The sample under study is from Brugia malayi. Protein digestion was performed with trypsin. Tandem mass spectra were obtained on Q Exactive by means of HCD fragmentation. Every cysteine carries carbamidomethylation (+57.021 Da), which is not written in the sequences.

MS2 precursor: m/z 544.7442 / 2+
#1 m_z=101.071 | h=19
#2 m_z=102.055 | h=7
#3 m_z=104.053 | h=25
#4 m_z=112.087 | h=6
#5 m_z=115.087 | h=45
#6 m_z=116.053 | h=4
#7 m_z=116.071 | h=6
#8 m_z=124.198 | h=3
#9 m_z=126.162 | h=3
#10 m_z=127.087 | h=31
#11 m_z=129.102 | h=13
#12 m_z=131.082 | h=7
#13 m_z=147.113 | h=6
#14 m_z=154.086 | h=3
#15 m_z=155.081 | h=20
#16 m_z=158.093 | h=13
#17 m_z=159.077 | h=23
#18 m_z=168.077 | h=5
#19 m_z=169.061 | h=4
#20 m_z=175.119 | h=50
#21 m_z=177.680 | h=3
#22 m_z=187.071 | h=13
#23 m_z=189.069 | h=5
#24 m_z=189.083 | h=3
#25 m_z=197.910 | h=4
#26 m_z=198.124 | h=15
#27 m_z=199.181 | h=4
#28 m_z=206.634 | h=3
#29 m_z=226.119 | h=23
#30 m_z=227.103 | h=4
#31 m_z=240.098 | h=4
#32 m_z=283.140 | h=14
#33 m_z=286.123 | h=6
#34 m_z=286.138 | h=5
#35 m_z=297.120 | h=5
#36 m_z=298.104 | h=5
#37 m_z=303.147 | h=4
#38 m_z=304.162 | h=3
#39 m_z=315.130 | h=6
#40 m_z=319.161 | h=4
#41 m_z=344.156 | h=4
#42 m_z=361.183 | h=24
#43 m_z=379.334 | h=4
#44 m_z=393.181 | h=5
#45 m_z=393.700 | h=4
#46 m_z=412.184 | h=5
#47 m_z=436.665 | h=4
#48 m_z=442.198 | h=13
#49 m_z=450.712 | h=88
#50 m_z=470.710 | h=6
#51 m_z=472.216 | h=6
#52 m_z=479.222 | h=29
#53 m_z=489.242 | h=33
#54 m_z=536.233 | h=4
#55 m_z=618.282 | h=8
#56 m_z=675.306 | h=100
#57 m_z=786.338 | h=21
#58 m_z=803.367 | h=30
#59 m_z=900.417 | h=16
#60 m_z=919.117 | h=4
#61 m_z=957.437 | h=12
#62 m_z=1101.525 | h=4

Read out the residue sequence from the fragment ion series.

Taking the precursor at m/z 544.7442 with its charge of 2+, we get a neutral mass of 1087.474 Da.

The y ladder begins at 19.018 (water plus a proton) and is read from the C-terminus:
y1 175.119: +156.101 = R
y2 304.162: +129.043 = E
y3 361.183: +57.021 = G
y4 489.242: +128.059 = Q
y5 618.282: +129.040 = E
y6 675.306: +57.024 = G
y7 803.367: +128.061 = Q
y8 900.417: +97.050 = P
y9 957.437: +57.020 = G
Mass difference, last y ion to MH+: 131.04 = M

b series, read from the N-terminus, beginning at a proton (1.007):
b2 189.069: +188.062 = possibly G + M, or S + T
b3 286.123: +97.054 = P

This spectrum was matched to MGPQGEQGER, which has a computed mass of 1087.472 Da.

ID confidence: high, 99%
Ion assignments:
ion	m/z
y1 +R	175.119
y2 +E	304.162
y3 +G	361.183
y4 +Q	489.242
y5 +E	618.282
y6 +G	675.306
y7 +Q	803.367
y8 +P	900.417
y8 2+	450.712
y9 +G	957.437
y9 2+	479.222
b2 +MG	189.069
b3 +P	286.123
y1-NH3	158.093
y3-NH3	344.156
y4-NH3	472.216
y7-NH3	786.338
y7-H2O 2+	393.181
y8-NH3 2+	442.198
y9-NH3 2+	470.710
precursor-NH3 2+	536.233
int(GP-CO)	127.087
int(GP)	155.081
int(GE-CO)	159.077
int(GE-H2O)	169.061
int(GE)	187.071
int(PQ-CO)	198.124
int(PQ)	226.119
int(GPQ)	283.140
int(QGE-H2O)	297.120
int(QGE)	315.130
int(PQGE)	412.184
Imm-Q	101.071
Imm-E	102.055
Imm-M	104.053
Imm-R-NH3	112.087